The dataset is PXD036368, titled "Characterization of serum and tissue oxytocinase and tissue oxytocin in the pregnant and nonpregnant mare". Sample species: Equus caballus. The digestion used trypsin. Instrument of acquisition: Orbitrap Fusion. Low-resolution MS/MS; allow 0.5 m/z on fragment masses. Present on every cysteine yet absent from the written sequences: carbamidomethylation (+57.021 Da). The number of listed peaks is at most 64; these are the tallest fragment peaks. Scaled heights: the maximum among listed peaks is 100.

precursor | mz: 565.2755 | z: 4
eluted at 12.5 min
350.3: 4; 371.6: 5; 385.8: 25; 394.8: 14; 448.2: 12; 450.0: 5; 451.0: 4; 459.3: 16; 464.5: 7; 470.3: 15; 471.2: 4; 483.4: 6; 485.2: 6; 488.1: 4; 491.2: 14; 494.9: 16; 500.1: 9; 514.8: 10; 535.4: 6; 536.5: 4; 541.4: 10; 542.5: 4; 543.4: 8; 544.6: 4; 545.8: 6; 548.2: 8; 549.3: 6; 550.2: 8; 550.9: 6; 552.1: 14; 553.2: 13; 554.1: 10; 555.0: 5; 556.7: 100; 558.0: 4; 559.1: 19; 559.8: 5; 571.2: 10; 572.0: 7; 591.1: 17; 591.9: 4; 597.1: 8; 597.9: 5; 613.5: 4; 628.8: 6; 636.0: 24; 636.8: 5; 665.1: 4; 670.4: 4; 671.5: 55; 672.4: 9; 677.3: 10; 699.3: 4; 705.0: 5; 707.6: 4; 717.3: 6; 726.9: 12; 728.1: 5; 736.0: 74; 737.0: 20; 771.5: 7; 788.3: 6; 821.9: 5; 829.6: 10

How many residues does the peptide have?
20 residues long.

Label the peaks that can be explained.
y_4 (470.3) | y_6 (670.4) | y_10++ (571.2) | y_11++ (636.0) | y_12++ (671.5) | y_12+++ (448.2) | y_13++ (736.0) | y_13+++ (491.2) | y_14+++ (514.8) | y_18+++ (677.3) | b_6 (717.3) | b_7 (788.3) | b_7++ (394.8) | b_8++ (459.3) | b_9++ (494.9) | b_16+++ (597.1) | b_15-H2O++ (829.6)

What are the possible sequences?
KTEEQTAEAEERGESLPPEK
Estimated confidence: secure

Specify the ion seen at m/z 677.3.
At m/z 677.3 the ion is y_18+++, which denotes the last 18 residues (EEQTAEAEERGESLPPEK), charge 3+.